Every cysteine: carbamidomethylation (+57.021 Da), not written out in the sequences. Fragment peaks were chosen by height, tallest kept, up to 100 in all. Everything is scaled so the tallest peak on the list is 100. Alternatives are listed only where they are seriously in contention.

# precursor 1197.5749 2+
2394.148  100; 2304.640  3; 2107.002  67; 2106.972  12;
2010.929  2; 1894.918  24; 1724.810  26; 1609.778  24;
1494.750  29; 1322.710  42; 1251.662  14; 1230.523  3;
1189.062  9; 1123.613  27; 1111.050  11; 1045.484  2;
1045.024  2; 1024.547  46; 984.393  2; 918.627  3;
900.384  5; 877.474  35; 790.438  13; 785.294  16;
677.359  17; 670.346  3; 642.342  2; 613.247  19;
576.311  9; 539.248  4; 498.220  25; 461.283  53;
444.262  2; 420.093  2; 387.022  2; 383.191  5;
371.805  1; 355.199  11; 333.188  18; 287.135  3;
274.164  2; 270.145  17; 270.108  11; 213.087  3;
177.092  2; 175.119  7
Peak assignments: [(175.119, "y1"), (213.087, "int. PD"), (270.108, "int. PDG"), (270.145, "b3-H2O"), (333.188, "y3"), (383.191, "int. LPDG"), (444.262, "y4-NH3"), (461.283, "y4"), (498.220, "int. PDGID"), (539.248, "b6-H2O"), (576.311, "y5"), (613.247, "int. PDGIDD"), (642.342, "a7"), (670.346, "b7"), (677.359, "y6"), (790.438, "y7"), (877.474, "y8"), (1024.547, "y9"), (1045.484, "y20-NH3++"), (1123.613, "y10"), (1189.062, "precursor-NH3++"), (1251.662, "y11"), (1322.710, "y12"), (1494.750, "y14"), (1609.778, "y15"), (1724.810, "y16"), (1894.918, "y18"), (2107.002, "y20"), (2394.148, "precursor")]
Top hit: SSLPDGIDDGDAQVFSLTDKGTR (near certain)
Formula: C100H160N28O40; Mass error: +0.2 ppm; Bond coverage: 16 of 22; Protein: Uncharacterized protein (NVIE_006620, A0A060HNV3); Organism: Nitrososphaera viennensis; Residues the ladder does not order: S1-L3, P4-D5, G6-I7, G10-D11, G21-T22

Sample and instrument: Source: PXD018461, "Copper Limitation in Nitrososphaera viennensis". The sample under study is from Nitrososphaera viennensis EN76. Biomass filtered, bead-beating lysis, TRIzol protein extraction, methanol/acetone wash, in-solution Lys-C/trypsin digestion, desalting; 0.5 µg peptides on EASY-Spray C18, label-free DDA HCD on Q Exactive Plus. The sample: strain: EN76; material: cells; treatment: copper limitation (TETA chelator); time: 13 days; extract: TRIzol protein extract. Digestion of the proteins employed trypsin. Spectra were acquired on Q Exactive Plus. Processing: isotope clusters collapsed and converted to charge 1; other peaks left as measured.